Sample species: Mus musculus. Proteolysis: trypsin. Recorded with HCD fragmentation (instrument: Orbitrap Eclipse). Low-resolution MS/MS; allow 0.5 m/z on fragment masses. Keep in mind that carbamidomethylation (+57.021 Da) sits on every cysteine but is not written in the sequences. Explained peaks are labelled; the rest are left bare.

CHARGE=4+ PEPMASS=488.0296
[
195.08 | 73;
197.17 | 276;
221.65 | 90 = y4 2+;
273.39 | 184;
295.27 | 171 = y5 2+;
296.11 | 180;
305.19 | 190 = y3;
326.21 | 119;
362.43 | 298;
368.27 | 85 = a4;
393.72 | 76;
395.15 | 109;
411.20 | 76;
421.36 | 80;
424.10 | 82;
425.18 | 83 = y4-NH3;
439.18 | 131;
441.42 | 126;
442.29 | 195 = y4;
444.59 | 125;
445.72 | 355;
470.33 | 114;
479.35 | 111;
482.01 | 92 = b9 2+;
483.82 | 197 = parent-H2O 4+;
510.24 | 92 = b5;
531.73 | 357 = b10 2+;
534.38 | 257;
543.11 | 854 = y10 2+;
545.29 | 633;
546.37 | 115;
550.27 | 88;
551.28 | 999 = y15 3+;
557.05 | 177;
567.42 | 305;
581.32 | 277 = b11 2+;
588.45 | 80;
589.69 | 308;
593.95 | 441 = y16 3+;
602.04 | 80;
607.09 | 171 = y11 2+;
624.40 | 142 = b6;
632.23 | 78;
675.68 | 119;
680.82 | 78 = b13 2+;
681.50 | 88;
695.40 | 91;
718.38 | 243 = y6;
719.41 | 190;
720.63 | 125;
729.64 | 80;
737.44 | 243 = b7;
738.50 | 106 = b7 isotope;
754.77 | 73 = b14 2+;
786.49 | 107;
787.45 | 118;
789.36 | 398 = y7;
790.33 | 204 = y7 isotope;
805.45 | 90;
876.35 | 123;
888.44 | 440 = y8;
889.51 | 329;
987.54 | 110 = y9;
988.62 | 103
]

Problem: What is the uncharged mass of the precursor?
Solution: (m/z − 1.00728) × 4 = 1948.089 Da.

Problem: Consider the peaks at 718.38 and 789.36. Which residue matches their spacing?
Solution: They sit 70.98 apart, and that matches alanine (A) (residue mass 71.04).

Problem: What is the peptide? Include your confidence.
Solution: GLKPNNLKPVVAEFHGTK (prob. 99%)

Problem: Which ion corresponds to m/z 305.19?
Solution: The m/z 305.19 peak is y3, meaning the last 3 residues (GTK), charge 1+.

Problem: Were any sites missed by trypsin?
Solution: Missed cleavages: none.

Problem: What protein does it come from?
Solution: Serotransferrin (TF, Q29443, Bos taurus), residues 89 to 106.

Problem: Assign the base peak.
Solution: It is y15 3+ at m/z 551.28: the last 15 residues (PNNLKPVVAEFHGTK), charge 3+.